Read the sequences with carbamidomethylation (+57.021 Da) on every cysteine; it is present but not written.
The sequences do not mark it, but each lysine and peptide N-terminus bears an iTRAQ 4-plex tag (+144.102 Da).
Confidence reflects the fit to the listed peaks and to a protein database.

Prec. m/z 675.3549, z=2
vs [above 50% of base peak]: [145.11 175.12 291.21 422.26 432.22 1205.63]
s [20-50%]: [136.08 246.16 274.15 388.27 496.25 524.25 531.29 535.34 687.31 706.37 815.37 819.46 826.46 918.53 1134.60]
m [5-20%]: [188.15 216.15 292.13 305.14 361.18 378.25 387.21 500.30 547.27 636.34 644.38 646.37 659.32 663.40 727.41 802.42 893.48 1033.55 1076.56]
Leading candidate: ESYYQLMK
Est. probability: 99%
Mods: only the fixed ones
Chemical formula: C56[13C]6H96N12[15N]2O17S
Theoretical neutral mass: 1348.6941 Da
Mass error: +0.9 ppm
Explained intensity: 44%
Bonds covered: 7 of 7
Source protein: Spermidine synthase (Srm, Q64674)
Protein positions: 187-194
Protein's organism: Mus musculus
Neutral mass: 1348.695 Da
Peaks accounted for:
* 136.08 = immonium Y
* 145.11 = intact tag
* 246.16 = a1
* 274.15 = b1
* 291.21 = y1
* 361.18 = b2
* 422.26 = y2
* 496.25 = a3
* 524.25 = b3
* 535.34 = y3
* 646.37 = y4-NH3
* 659.32 = a4
* 663.40 = y4
* 687.31 = b4
* 815.37 = b5
* 826.46 = y5
* 1076.56 = y7

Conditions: Sampled organism(s): Mus musculus. Sample details: material: sperm; itraq mix: Cmtm4 knockout and wild type. The sample was digested using trypsin. Mass spectrometer: Q Exactive.